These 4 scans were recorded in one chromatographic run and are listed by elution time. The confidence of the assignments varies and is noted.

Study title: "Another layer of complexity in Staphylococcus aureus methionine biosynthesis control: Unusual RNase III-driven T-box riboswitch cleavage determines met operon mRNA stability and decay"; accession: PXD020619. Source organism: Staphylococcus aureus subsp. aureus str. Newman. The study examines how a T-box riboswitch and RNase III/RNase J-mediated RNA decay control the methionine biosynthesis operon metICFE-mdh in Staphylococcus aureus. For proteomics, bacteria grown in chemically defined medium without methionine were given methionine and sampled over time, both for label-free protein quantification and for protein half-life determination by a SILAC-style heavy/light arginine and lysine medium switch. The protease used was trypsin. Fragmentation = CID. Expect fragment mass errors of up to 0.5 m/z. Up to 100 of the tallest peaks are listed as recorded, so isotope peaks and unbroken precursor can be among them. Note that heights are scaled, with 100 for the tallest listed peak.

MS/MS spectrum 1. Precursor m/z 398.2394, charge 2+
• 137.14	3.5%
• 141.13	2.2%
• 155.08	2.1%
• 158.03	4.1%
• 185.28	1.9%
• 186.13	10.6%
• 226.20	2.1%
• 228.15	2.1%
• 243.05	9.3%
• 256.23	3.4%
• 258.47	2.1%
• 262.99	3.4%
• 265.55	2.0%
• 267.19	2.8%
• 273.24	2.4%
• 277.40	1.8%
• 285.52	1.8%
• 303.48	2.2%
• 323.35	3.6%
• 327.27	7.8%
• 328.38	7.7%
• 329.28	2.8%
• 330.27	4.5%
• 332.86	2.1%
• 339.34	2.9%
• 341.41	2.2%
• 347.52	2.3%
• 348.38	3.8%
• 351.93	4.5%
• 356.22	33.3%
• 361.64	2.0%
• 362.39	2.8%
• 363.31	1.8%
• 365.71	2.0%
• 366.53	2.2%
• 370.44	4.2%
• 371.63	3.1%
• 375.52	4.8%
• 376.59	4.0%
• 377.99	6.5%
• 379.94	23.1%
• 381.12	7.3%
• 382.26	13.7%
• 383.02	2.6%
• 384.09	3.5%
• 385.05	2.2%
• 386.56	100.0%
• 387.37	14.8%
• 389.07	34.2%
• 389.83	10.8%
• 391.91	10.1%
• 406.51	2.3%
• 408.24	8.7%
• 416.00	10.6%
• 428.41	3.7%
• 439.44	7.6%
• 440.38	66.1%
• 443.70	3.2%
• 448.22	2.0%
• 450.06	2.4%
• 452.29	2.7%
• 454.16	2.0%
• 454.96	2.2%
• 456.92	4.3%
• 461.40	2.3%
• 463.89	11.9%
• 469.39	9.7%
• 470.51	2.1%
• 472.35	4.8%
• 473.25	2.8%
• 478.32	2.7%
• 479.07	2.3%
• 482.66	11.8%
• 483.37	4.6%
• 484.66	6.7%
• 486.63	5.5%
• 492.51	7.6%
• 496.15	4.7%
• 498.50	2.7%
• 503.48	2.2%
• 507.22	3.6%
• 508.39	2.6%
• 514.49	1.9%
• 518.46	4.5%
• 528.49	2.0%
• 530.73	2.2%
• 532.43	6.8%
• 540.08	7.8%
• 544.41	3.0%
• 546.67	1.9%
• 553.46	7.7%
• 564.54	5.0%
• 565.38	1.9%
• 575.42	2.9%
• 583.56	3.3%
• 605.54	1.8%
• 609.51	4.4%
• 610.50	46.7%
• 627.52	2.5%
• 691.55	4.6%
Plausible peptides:
1. NAGILAAR[Label:13C(6)15N(4)] - near certain
Share of listed intensity explained: 33%
Bonds covered: 6 of 7
Source protein: N5-carboxyaminoimidazole ribonucleotide mutase (purE, A0A0H3K7Y1)
Protein positions: 121-128
Order not shown by the fragments: N1-A2
Peak assignments:
  185.28 y1
  186.13 b2
  226.20 b3-17
  243.05 b3
  256.23 y2
  327.27 y3
  356.22 b4
  389.07 precursor-18^2+
  440.38 y4
  452.29 b5-17
  469.39 b5
  470.51 b5 isotope
  553.46 y5
  610.50 y6

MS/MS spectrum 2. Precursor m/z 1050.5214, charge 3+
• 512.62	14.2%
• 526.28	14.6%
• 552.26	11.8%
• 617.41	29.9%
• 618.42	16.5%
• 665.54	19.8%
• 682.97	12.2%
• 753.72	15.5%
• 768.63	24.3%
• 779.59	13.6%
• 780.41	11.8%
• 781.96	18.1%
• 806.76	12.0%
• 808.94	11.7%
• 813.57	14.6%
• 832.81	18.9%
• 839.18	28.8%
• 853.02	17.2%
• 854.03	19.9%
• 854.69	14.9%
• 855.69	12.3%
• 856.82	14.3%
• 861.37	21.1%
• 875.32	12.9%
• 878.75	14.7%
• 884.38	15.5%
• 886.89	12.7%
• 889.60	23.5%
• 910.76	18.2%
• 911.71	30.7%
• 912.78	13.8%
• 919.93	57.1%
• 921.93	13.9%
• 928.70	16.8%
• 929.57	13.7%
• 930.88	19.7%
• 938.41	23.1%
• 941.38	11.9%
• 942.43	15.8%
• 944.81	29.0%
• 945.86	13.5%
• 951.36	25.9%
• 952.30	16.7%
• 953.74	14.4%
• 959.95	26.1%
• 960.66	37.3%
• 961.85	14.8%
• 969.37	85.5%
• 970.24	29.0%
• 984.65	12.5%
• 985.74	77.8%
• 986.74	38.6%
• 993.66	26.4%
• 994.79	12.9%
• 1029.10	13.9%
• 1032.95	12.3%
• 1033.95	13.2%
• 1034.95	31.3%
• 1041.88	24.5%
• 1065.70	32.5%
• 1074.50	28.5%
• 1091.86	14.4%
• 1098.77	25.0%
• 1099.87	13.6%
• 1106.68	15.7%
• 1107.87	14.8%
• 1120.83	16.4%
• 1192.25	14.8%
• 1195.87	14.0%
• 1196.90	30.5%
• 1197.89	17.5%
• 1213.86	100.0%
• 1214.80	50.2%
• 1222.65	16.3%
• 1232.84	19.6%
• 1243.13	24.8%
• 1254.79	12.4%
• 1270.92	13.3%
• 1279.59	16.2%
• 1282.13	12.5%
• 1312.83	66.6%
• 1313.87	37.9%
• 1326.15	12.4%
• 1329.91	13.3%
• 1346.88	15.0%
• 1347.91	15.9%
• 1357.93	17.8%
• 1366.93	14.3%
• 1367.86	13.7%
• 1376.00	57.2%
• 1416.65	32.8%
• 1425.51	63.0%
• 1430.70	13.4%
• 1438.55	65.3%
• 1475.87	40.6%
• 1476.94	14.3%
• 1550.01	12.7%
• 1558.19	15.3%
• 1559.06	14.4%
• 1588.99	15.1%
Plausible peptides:
1. QFPTSGDHVLMGPGEGAGVVDIGDNQAVVFK[Label:13C(6)15N(2)] - very likely
Share of listed intensity explained: 29%
Bonds covered: 7 of 30
Source protein: Phosphoribosylformylglycinamidine synthase subunit PurL (purL, A6QFS7)
Protein positions: 66-96
Order not shown by the fragments: Q1-L10, M11-V19, N25-K31
Peak assignments:
  813.57 y7
  910.76 b19-18^2+ or y8-18
  919.93 b19^2+
  928.70 y8
  969.37 y20^2+ or b20^2+
  985.74 y9
  986.74 y9 isotope
  1034.95 y21^2+
  1065.70 b10-17
  1098.77 y10
  1099.87 y10 isotope
  1213.86 y11
  1214.80 y11 isotope
  1312.83 y12
  1313.87 y12 isotope

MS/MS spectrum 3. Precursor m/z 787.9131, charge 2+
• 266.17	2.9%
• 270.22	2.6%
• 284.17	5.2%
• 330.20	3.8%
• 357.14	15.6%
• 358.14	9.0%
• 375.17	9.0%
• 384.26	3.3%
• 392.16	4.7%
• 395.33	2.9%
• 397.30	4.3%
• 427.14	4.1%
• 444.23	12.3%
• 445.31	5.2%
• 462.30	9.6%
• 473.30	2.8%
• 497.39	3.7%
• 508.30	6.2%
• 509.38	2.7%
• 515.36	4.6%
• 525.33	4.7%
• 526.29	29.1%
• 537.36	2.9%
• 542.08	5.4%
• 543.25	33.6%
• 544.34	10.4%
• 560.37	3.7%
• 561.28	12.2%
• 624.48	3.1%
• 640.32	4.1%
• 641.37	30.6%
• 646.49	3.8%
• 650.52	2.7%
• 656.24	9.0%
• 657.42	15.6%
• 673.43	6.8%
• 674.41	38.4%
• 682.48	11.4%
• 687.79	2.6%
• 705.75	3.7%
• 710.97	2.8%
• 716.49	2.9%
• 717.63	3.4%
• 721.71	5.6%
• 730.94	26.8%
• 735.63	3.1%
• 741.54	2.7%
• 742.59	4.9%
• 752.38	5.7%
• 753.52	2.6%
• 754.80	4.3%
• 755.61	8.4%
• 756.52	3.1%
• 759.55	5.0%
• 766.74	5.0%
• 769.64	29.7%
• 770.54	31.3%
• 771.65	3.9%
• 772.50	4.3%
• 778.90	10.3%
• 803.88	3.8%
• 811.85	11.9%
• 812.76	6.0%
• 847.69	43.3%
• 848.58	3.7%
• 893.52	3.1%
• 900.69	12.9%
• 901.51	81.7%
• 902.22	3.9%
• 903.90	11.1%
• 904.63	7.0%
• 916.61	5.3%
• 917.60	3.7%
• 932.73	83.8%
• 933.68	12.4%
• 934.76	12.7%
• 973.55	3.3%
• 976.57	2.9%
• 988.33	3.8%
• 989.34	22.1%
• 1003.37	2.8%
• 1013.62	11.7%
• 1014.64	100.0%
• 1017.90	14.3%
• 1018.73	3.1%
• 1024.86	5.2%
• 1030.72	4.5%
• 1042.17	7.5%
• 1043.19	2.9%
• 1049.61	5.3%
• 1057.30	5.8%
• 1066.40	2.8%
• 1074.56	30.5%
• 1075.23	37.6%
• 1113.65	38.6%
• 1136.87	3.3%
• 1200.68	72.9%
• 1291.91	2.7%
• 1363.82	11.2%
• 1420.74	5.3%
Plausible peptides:
1. NPYSVILFDEIEK[Label:13C(6)15N(2)] - near certain
Share of listed intensity explained: 48%
Bonds covered: 11 of 12
Source protein: ATP-dependent Clp protease ATP-binding subunit ClpL (clpL, Q99R88)
Protein positions: 522-534
Order not shown by the fragments: L7-F8
Peak assignments:
  266.17 y2-18
  284.17 y2
  357.14 b3-18
  375.17 b3
  397.30 y3
  444.23 b4-18
  462.30 b4
  526.29 y4
  543.25 b5-18
  561.28 b5
  641.37 y5
  657.42 b6-17
  674.41 b6
  682.48 y11^2+
  730.94 y12^2+
  778.90 precursor-18^2+
  901.51 y7
  916.61 b8-18
  1014.64 y8
  1049.61 b9
  1113.65 y9
  1200.68 y10
  1363.82 y11
  1420.74 b12

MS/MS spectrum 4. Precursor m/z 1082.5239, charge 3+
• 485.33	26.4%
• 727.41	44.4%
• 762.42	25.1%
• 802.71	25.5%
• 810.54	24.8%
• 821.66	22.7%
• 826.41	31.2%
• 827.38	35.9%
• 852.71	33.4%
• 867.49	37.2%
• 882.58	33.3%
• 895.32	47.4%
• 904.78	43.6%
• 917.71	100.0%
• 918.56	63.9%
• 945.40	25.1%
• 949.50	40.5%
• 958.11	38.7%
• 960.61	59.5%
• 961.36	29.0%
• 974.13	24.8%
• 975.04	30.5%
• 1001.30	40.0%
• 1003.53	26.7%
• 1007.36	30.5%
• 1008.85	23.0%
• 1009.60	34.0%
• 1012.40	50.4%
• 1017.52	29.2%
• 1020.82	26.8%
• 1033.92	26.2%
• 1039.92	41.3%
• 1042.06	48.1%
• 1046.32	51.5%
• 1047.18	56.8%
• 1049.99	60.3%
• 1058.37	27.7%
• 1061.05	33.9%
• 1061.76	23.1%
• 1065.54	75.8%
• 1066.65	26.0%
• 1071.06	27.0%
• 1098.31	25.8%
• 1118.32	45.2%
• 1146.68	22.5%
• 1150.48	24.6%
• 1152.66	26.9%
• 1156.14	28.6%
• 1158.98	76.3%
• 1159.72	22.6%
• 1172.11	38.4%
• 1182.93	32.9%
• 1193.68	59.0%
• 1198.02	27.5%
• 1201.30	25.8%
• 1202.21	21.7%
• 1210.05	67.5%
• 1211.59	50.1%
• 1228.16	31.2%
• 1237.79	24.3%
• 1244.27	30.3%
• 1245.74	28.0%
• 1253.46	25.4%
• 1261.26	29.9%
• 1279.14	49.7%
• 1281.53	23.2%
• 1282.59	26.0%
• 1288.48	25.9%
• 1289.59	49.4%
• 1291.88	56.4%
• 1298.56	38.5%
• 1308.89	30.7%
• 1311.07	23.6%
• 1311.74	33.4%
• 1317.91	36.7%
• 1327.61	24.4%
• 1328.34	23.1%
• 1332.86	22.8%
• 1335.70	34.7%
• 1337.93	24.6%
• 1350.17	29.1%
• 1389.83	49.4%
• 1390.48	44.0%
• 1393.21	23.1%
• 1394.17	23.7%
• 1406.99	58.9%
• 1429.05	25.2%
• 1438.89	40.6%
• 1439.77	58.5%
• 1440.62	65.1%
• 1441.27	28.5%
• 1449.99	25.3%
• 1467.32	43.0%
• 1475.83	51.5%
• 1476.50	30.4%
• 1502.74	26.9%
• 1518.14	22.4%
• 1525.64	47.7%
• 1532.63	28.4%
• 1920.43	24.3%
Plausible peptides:
1. SFIDMAYTLLNDK[Label:13C(6)15N(2)]GETMNLYDIIDEFR[Label:13C(6)15N(4)] - toss-up
Peak assignments:
  802.71 y6
  810.54 b7-18
  904.78 b16^2+
  917.71 y7
  918.56 y7 isotope
  1046.32 y17^2+
  1156.14 b20-18^2+
  1158.98 y19^2+
  1193.68 y9
  1210.05 y20^2+
  1279.14 b22^2+
  1335.70 b23^2+
  1393.21 b24^2+
  1438.89 y11
  1449.99 y24^2+
  1502.74 b13-18